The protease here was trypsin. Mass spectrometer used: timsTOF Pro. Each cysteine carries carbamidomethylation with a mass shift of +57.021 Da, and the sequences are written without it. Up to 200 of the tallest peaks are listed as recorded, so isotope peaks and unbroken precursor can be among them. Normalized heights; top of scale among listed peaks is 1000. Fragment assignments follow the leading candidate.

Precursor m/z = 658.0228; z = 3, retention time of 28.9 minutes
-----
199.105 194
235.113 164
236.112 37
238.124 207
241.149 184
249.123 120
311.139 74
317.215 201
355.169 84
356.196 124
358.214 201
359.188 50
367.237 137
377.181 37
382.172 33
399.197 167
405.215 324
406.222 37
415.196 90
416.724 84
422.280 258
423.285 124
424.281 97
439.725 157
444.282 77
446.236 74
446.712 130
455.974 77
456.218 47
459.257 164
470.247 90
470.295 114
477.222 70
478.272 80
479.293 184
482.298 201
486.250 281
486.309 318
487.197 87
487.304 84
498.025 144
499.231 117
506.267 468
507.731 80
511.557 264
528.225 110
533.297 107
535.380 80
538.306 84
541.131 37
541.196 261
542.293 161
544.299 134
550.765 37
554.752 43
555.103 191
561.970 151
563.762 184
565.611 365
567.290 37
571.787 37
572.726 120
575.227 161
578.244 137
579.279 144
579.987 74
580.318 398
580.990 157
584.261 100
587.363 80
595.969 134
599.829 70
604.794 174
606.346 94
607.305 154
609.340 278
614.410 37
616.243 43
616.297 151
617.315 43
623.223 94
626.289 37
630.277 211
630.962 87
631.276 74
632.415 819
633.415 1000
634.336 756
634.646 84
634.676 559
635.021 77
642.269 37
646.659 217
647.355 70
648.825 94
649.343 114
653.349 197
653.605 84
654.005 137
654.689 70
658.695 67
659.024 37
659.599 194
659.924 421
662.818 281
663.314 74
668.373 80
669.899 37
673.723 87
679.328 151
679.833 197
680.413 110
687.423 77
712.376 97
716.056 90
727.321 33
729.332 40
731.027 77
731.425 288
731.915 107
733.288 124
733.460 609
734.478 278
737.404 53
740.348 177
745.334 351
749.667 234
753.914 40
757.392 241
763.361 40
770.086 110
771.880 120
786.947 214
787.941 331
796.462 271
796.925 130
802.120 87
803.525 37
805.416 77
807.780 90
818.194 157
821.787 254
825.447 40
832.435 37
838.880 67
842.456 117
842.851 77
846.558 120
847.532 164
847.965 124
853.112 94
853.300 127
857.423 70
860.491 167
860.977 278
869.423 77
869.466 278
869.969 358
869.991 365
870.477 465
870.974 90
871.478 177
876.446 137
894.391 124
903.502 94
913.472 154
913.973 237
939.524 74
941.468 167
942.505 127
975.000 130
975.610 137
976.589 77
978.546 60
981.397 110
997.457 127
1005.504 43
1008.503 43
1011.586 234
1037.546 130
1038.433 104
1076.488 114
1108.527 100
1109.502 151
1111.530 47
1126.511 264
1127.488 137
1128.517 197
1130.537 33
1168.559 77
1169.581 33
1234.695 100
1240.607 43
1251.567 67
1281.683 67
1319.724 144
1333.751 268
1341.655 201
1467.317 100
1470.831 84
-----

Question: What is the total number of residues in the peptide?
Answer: Residue count: 16.

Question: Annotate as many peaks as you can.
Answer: 632.415 -> y5, 733.460 -> y6, 870.477 -> y14^2 2nd isotope, 869.969 -> y14^2 isotope, 405.215 -> internal-FEK, 486.309 -> internal-PLFK, 731.425 -> y12^2, 860.977 -> y14-NH3^2, 869.466 -> y14^2, 1333.751 -> y11, 1126.511 -> b9, 422.280 -> y3, 913.973 -> b15^2 isotope, 786.947 -> y13-H2O^2, 358.214 -> internal-PLF, 479.293 -> y8-H2O^2, 563.762 -> b9^2, 740.348 -> b6, 235.113 -> b2, 913.472 -> b15^2, 1109.502 -> b9-NH3, 367.237 -> y6^2, 975.610 -> y8, 544.299 -> y9-NH3^2, 942.505 -> y15-NH3^2, 997.457 -> b8, 423.285 -> y3 isotope, 846.558 -> y7, 499.231 -> b8^2, 870.974 -> y14^2 3rd isotope, 579.987 -> y14^3, 554.752 -> b9-H2O^2, 406.222 -> internal-FEK isotope, 382.172 -> b3

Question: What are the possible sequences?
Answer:
#1 AYFEKTQEELTPLFKK (99%)